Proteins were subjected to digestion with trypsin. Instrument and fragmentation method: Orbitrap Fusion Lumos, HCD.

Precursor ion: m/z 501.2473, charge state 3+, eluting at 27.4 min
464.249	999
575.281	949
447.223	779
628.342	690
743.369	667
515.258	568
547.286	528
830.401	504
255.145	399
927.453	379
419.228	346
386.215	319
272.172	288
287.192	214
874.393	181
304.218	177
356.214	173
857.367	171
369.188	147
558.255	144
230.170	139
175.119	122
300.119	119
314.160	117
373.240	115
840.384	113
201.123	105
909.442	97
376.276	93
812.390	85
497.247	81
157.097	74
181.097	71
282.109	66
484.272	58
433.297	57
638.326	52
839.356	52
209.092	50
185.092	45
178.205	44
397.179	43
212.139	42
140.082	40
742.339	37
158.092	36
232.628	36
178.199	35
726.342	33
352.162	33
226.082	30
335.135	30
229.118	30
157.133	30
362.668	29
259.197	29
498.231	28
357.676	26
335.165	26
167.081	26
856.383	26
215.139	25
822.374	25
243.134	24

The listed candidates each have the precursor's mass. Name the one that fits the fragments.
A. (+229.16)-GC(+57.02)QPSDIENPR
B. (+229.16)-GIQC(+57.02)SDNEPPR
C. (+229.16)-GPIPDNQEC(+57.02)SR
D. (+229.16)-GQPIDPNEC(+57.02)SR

Candidate A. Matched ions (b and y): 12 for A, 3 for B, 2 for C and 2 for D.

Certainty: secure, 99%
Explained peaks: internal PS-CO (157.10), y1-NH3 (158.09), internal PS-H2O (167.08), y1 (175.12), internal PS (185.09), internal DI-CO (201.12), internal IE-CO (215.14), internal DI (229.12), tag ion (230.17), internal IE (243.13), y2-NH3 (255.15), a1 (259.20), y2 (272.17), internal PSD-H2O (282.11), b1 (287.19), internal PSD (300.12), y3-NH3 (369.19), y3 (386.22), a2 (419.23), b2 (447.22), y4-H2O (497.25), y4-NH3 (498.23), y4 (515.26), a3 (547.29), b3-NH3 (558.26), b3 (575.28), y5 (628.34), y6-NH3 (726.34), b5-NH3 (742.34), y6 (743.37), y7-H2O (812.39), y7 (830.40), b6-H2O (856.38), b6-NH3 (857.37), b6 (874.39), y8-H2O (909.44), y8 (927.45)